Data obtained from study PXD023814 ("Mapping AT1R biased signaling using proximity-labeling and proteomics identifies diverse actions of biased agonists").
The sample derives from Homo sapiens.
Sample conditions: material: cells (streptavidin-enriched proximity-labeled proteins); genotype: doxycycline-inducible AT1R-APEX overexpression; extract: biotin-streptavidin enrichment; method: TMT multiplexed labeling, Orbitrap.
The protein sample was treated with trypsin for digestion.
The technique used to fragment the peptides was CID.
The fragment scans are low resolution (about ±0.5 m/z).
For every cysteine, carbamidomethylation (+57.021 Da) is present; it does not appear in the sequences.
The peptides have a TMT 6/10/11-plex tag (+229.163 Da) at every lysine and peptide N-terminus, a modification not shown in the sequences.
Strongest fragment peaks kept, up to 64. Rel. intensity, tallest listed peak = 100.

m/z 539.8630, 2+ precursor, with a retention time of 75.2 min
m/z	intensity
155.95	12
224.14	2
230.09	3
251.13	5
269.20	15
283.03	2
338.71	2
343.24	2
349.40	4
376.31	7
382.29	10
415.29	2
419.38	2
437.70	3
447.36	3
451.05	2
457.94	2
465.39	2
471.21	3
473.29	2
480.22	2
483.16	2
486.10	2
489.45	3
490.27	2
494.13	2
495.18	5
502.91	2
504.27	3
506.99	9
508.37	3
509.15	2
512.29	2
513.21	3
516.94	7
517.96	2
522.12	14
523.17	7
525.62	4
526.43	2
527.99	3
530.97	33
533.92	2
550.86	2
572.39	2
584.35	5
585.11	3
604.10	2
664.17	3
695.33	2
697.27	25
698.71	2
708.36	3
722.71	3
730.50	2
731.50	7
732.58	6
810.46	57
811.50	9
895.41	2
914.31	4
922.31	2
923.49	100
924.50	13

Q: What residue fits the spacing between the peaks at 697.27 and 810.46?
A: The spacing comes out at 113.19. That corresponds to leucine or isoleucine (L/I), residue mass 113.08.

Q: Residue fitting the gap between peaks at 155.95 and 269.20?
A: The step is 113.25; leucine or isoleucine (L/I) has residue mass 113.08 and matches it.

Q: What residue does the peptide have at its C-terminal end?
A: Histidine, i.e. H.

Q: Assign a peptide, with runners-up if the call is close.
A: LQLLLLH - almost certain

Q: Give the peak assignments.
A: y1 (155.95), y2-H2O (251.13), y2 (269.20), y3 (382.29), b2 (471.21), y4 (495.18), p-H2O++ (530.97), b3 (584.35), b4 (697.27), b5 (810.46), b5 isotope (811.50), b6 (923.49), b6 isotope (924.50)

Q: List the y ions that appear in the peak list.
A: y1, y2, y3 and y4.

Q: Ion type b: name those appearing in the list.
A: b2, b3, b4, b5 and b6.